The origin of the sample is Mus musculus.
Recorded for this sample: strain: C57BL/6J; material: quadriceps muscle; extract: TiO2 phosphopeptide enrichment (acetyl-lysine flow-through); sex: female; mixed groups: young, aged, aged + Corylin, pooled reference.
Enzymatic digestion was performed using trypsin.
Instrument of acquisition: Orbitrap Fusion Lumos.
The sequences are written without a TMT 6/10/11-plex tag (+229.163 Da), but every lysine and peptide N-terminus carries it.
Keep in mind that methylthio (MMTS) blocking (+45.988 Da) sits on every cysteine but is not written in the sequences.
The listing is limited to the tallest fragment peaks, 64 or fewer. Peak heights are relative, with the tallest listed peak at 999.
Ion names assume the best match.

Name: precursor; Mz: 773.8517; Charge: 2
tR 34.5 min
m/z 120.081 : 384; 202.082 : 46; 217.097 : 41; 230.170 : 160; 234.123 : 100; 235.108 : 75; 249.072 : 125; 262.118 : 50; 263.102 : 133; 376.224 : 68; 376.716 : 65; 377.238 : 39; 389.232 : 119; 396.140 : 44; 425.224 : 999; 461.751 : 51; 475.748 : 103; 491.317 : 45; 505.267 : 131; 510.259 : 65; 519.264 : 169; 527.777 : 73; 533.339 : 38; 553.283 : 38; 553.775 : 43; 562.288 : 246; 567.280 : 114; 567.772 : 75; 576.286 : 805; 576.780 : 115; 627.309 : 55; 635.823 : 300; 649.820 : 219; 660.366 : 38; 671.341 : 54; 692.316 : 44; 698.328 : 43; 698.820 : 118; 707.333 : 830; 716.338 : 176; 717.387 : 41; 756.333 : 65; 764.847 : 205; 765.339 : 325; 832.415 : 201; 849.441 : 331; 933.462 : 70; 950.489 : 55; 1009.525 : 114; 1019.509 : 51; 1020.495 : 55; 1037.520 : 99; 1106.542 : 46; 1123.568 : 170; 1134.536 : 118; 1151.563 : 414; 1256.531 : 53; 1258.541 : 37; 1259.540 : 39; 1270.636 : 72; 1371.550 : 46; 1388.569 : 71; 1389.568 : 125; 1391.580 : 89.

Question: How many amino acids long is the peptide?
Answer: Number of residues: 12.

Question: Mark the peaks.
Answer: y2 at 249.072, y3 at 396.140, b1 at 377.238, b2 at 533.339, b6 at 849.441, b6^2 at 425.224, b7 at 950.489, b7^2 at 475.748, b8 at 1037.520, b8^2 at 519.264, b9 at 1151.563, b9^2 at 576.286, b10^2 at 649.820, b11^2 at 707.333, b4-NH3 at 660.366, b5-NH3 at 717.387, b6-NH3 at 832.415, b7-NH3 at 933.462, b8-H2O at 1019.509, b8-NH3 at 1020.495, b8-H2O^2 at 510.259, b9-NH3 at 1134.536, b9-H2O^2 at 567.280, b9-NH3^2 at 567.772, b11-H2O^2 at 698.328, b11-NH3^2 at 698.820, a8 at 1009.525, a9 at 1123.568, p-H2O^2 at 764.847, p-NH3^2 at 765.339, SN internal at 202.082, NF-CO internal at 234.123, FD-CO internal at 235.108, NF internal at 262.118, FD internal at 263.102, imm F at 120.081, intact tag at 230.170

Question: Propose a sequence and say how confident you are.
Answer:
1. FRGSGDTSNFDD | very high, 99%